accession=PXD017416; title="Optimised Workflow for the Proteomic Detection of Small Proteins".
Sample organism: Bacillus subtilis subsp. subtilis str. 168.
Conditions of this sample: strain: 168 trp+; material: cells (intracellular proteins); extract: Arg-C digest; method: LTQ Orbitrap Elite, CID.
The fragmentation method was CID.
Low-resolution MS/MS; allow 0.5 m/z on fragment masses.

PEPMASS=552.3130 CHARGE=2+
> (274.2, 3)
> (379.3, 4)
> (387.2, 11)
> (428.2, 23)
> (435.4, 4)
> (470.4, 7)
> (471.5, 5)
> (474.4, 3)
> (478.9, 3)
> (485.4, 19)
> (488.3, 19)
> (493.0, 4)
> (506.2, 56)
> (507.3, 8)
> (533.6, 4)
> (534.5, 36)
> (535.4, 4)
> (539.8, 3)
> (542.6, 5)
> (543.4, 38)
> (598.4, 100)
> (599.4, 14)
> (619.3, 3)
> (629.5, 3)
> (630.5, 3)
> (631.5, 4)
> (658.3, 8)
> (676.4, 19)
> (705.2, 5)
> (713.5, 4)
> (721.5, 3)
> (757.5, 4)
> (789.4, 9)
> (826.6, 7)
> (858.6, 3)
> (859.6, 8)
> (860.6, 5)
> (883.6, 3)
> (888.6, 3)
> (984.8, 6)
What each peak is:
y5	506.2
y6	619.3
y7	676.4
y8	789.4
y9	888.6
b4	428.2
b5	485.4
b6	598.4
b7	713.5
b8	826.6
b9	883.6
b10	984.8
y5-H2O	488.3
y7-H2O	658.3
precursor-H2O^2+	543.4
y5 isotope	507.3
b6 isotope	599.4
Best match: SKVIGIDLGTT
Assignment confidence: 99%
Chemical formula: C48H86N12O17
Precursor error: -10.8 ppm
Share of listed intensity explained: 72%
Bonds covered: 9 of 10
Observed mass: 1102.611 Da
Residues the ladder does not order: S1-K2